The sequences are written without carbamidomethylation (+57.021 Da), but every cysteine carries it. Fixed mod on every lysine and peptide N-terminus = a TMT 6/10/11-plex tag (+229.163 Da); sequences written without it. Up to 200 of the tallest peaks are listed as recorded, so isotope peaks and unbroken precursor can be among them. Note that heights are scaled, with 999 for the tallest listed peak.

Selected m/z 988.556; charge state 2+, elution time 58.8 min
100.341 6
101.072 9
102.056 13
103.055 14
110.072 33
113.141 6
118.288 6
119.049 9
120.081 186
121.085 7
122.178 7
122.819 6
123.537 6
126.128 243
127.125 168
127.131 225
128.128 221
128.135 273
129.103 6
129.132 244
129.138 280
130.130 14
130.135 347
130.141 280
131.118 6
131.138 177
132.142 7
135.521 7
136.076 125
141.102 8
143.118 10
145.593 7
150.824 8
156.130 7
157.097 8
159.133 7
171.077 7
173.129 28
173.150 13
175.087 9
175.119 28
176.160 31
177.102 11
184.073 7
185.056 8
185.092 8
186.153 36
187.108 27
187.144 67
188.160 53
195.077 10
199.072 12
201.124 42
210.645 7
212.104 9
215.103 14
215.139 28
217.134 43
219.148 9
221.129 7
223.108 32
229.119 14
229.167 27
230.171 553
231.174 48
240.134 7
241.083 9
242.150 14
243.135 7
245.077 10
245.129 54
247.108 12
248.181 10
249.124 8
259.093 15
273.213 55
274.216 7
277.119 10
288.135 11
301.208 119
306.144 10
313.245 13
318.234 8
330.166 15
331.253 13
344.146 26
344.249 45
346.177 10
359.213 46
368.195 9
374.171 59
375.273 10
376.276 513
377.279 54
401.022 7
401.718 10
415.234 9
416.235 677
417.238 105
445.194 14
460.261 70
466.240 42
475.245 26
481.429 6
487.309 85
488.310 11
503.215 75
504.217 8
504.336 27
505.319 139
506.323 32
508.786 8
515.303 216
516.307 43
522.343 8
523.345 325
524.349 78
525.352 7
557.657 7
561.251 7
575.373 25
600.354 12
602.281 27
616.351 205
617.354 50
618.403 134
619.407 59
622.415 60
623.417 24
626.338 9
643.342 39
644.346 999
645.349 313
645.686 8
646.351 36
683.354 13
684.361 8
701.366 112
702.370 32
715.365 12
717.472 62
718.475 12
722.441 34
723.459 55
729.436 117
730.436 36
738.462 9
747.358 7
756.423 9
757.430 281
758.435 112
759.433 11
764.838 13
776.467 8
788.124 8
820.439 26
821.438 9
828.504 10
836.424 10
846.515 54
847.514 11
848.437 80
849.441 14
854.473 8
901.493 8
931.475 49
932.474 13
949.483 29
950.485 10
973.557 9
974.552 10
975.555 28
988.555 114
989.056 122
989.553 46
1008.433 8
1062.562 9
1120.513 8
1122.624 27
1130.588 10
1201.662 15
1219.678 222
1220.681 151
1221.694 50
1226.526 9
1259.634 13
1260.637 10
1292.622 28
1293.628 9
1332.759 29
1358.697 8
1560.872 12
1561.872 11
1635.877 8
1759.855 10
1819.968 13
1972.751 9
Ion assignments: y1+ at 376.276, y2+ at 505.319, y3+ at 618.403, y4+ at 717.472, y5+ at 846.515, y6+ at 975.555, y7+ at 1122.624, y8+ at 1219.678, y9+ at 1332.759, y11+ at 1560.872, b1+ at 301.208, b2+ at 416.235, b3+ at 515.303, b4+ at 644.346, b5+ at 757.430, b8+ at 1130.588, b9+ at 1259.634, b10+ at 1358.697, y5-H2O+ at 828.504, y8-H2O+ at 1201.662, b4-H2O+ at 626.338, a1+ at 273.213, a3+ at 487.309, a4+ at 616.351, a5+ at 729.436, p++ at 988.555, internal DV-CO at 187.108, internal VE-CO at 201.124, internal DV at 215.103, internal EI-CO at 215.139, internal PF-CO at 217.134, internal VE at 229.119, internal EE-H2O at 241.083, internal EI at 243.135, internal PF at 245.129, internal FE-CO at 249.124, internal EE at 259.093, internal FE at 277.119, internal DVE at 344.146, internal PFE at 374.171, internal PFEE at 503.215, internal PFEEV at 602.281, internal PFEEVL at 715.365, imm. E at 102.056, imm. F at 120.081, cleaved tag at 230.171, reporter at 126.128, reporter at 127.125, reporter at 127.131, reporter at 128.128, reporter at 128.135, reporter at 129.132, reporter at 129.138, reporter at 130.130, reporter at 130.135, reporter at 130.141, reporter at 131.138, imm. F M+1 at 121.085, reporter M+1 at 132.142, cleaved tag M+1 at 231.174, a1+ M+1 at 274.216, y1+ M+1 at 377.279, b2+ M+1 at 417.238, a3+ M+1 at 488.310, internal PFEE M+1 at 504.217, y2+ M+1 at 506.323, b3+ M+1 at 516.307, a4+ M+1 at 617.354, y3+ M+1 at 619.407, b4+ M+1 at 645.349, b4+ M+2 at 646.351, y4+ M+1 at 718.475, a5+ M+1 at 730.436, b5+ M+1 at 758.435, b5+ M+2 at 759.433, y5+ M+1 at 847.514, p++ M+1 at 989.056, p++ M+2 at 989.553, y8+ M+1 at 1220.681, y8+ M+2 at 1221.694, b9+ M+1 at 1260.637, y11+ M+1 at 1561.872
Leading candidate: ADVEIPFEEVLEK
Conf.: very high
Matched intensity: 79%
Bond coverage: 12 of 12
Protein match: Wolframin (Wfs1, P56695)
Observed mass: 1975.097 Da
Residues the ladder does not order: none

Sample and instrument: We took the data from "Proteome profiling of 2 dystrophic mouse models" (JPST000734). Origin (species): Mus musculus. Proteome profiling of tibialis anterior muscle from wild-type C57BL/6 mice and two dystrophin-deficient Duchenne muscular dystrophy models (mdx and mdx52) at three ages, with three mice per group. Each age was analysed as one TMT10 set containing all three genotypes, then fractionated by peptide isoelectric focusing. Conditions of this sample: strain: C57BL/6 background; material: tibialis anterior muscle; health: mixed: healthy and Duchenne muscular dystrophy models; time: 80 weeks of age; multiplexed genotypes: wild type, mdx, mdx52 (3 mice each); fraction: IEF fraction 01. Digestion protease: trypsin. Spectra were acquired by HCD fragmentation; the instrument was Q Exactive.